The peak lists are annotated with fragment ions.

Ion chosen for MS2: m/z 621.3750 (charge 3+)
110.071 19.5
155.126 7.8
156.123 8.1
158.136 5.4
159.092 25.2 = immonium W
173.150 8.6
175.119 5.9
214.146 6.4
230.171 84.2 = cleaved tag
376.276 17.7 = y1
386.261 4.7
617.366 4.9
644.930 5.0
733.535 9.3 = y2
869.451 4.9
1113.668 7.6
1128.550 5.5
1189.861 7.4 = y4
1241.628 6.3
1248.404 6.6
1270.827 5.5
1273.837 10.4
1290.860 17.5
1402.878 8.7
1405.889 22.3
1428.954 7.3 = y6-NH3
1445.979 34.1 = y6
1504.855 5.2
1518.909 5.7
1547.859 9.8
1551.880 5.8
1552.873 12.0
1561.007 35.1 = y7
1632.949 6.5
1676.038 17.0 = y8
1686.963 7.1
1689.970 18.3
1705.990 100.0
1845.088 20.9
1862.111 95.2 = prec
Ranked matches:
1) WDDQQK[TMT6plex]VK[TMT6plex]K[TMT6plex] (99%)
Elemental formula: C76[13C]12H143N18[15N]3O22; Mass error: +0.1 ppm; Backbone bonds with an ion: 6 of 8; Protein: Poly [ADP-ribose] polymerase 1 (PARP1, P09874); Precursor neutral mass: 1861.103 Da; Order not shown by the fragments: K6-V7

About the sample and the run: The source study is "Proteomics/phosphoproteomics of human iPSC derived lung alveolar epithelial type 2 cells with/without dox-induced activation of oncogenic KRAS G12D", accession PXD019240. Material from Homo sapiens was analysed. Recorded for this sample: strain: iPSC line with NKX2-1 GFP and SFTPC tdTomato reporters; material: iPSC-derived alveolar epithelial type 2 cells; genotype: doxycycline-inducible KRAS G12D in AAVS1; extract: whole proteome; tmt mix: doxycycline vs vehicle. The proteins were cleaved with trypsin. MS used: Q Exactive HF-X. Fragment peaks have been charge-reduced to 1+ wherever their charge could be determined.